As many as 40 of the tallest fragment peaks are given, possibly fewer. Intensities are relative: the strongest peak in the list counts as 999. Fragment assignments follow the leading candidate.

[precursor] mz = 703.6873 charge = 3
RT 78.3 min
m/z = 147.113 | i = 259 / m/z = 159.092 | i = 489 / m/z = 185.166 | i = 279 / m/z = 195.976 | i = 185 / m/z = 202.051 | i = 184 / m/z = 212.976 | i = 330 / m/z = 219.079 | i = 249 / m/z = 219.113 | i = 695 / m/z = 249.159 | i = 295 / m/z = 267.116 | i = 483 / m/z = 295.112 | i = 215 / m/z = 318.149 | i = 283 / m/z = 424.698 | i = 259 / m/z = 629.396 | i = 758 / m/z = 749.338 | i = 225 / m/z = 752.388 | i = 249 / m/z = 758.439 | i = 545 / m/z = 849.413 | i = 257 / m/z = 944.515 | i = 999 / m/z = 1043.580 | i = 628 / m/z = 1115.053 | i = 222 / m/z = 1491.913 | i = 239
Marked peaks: y1 = 147.113 | y6 = 629.396 | y7 = 758.439 | y8 = 944.515 | y9 = 1043.580 | b2 = 295.112 | b7 = 749.338 | a2 = 267.116 | int AM(+15.99) = 219.079 | int VAM(+15.99) = 318.149 | imm(W) = 159.092
Putative peptide: YMNSGPVVAM(+15.99)VWEGLNVVK
Est. probability: 0.90
PTMs: oxidation on M10; Intensity explained: 62%; Taxon: Bos taurus; Neutral mass: 2108.040 Da

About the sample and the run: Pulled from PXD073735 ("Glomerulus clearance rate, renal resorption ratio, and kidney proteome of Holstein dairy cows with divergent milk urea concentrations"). The sample was sourced from Bos taurus. Protein digestion was performed with trypsin. MS used: Q Exactive HF.